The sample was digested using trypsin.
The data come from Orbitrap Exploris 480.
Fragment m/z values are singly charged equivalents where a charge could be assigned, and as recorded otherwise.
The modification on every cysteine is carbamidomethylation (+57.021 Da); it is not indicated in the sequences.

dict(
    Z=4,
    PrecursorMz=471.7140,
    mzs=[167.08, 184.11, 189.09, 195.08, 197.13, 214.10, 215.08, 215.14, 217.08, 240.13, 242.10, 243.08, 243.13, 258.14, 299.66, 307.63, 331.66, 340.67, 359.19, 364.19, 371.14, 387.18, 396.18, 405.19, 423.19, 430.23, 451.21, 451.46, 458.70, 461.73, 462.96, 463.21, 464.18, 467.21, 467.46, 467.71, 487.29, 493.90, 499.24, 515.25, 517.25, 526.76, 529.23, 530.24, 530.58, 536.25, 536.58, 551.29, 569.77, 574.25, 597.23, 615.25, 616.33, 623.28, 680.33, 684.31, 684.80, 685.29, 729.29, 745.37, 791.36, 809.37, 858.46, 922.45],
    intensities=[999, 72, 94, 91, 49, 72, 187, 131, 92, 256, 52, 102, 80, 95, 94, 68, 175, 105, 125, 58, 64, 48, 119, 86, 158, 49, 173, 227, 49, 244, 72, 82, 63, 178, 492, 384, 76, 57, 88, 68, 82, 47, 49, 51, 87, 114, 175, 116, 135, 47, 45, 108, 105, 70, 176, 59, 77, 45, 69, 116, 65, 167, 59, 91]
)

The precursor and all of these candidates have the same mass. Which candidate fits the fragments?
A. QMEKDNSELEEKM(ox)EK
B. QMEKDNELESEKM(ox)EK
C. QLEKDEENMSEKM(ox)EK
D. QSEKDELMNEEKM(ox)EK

A, which is QMEKDNSELEEKM(ox)EK.

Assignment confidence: 99%
Identified fragments:
parent-NH3 4+: 467.46
parent-NH3 4+ M+1: 467.71
y(7) 2+: 461.73
parent-H2O 4+: 467.21
y(5): 680.33
y(5)-H2O 2+: 331.66
y(6): 809.37
y(3): 423.19
y(9) 2+: 569.77
y(3)-CH4SO: 359.19
y(6)-H2O 2+: 396.18
y(6)-CH4SO: 745.37
y(4): 551.29
b(5)-NH3: 615.25
y(5)-CH4SO: 616.33
y(5) 2+: 340.67
b(2)-NH3: 243.08
y(2)-H2O: 258.14
y(7): 922.45
y(12) 3+: 499.24
y(6) 2+: 405.19
b(4): 517.25
y(11) 2+ M+1: 684.80
y(4)-CH4SO: 487.29
b(6)-NH3: 729.29
b(5)-H2O 2+: 307.63
y(6)-H2O: 791.36
b(3)-H2O: 371.14
y(11) 2+: 684.31
y(7)-CH4SO: 858.46
b(2)-H2O: 242.10
b(9)-H2O 2+: 529.23
internal EEK: 387.18